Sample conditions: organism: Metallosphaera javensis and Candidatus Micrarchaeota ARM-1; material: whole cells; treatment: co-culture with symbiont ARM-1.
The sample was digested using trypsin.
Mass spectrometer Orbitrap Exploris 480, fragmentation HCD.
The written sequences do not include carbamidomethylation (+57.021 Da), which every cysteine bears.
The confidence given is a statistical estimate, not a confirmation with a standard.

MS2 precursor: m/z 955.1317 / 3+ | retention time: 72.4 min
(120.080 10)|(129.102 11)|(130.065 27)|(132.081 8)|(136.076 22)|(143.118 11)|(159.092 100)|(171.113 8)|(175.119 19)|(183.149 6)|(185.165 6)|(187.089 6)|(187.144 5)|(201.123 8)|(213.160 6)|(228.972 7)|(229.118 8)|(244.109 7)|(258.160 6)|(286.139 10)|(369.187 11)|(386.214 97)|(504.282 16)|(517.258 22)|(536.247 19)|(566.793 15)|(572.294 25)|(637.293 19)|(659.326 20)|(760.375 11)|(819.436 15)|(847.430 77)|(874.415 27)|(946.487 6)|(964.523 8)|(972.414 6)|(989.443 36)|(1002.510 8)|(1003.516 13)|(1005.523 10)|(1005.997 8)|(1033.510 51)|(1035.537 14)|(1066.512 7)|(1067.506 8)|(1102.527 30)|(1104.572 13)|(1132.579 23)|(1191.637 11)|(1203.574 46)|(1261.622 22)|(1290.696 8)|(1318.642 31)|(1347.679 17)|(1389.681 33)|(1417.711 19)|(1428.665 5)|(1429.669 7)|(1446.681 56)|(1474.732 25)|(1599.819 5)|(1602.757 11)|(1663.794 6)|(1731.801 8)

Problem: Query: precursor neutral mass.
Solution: By the relation M = (m/z − 1.00728) × 3, M is 2862.373 Da.

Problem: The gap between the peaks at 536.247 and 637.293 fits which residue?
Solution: Here the gap is 101.046, a match for threonine (T) with its residue mass of 101.048.

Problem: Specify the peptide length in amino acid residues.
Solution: 24 residues.

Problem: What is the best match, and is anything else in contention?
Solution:
- RYTDTPIWVEGVGWTLDNTSWPNR (high)

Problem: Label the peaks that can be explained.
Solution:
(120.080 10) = n/a|(129.102 11) = n/a|(130.065 27) = n/a|(132.081 8) = n/a|(136.076 22) = imm Y|(143.118 11) = n/a|(159.092 100) = imm W|(171.113 8) = n/a|(175.119 19) = y1+|(183.149 6) = n/a|(185.165 6) = n/a|(187.089 6) = n/a|(187.144 5) = n/a|(201.123 8) = internal VE-CO|(213.160 6) = n/a|(228.972 7) = n/a|(229.118 8) = internal VE|(244.109 7) = internal GW|(258.160 6) = n/a|(286.139 10) = internal VEG|(369.187 11) = y3-NH3+|(386.214 97) = y3+|(504.282 16) = n/a|(517.258 22) = b8++|(536.247 19) = b4+|(566.793 15) = b9++|(572.294 25) = y4+|(637.293 19) = b5+|(659.326 20) = y5+|(760.375 11) = y6+|(819.436 15) = a7+|(847.430 77) = b7+|(874.415 27) = y7+|(946.487 6) = n/a|(964.523 8) = n/a|(972.414 6) = y8-NH3+|(989.443 36) = y8+|(1002.510 8) = n/a|(1003.516 13) = n/a|(1005.523 10) = n/a|(1005.997 8) = n/a|(1033.510 51) = b8+|(1035.537 14) = n/a|(1066.512 7) = n/a|(1067.506 8) = n/a|(1102.527 30) = y9+|(1104.572 13) = n/a|(1132.579 23) = b9+|(1191.637 11) = n/a|(1203.574 46) = y10+|(1261.622 22) = b10+|(1290.696 8) = n/a|(1318.642 31) = b11+|(1347.679 17) = n/a|(1389.681 33) = n/a|(1417.711 19) = b12+|(1428.665 5) = y12-H2O+|(1429.669 7) = y12-H2O+ isotope|(1446.681 56) = y12+|(1474.732 25) = b13+|(1599.819 5) = n/a|(1602.757 11) = y14+|(1663.794 6) = n/a|(1731.801 8) = y15+

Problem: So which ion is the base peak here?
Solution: The peak at m/z 159.092 is the ion imm W, which here means the immonium ion of tryptophan.

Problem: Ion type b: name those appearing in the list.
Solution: b4, b5, b7, b8, b9, b10, b11, b12 and b13.

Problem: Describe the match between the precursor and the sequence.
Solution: The deviation from the calculated m/z of 955.1315 is +0.3 ppm.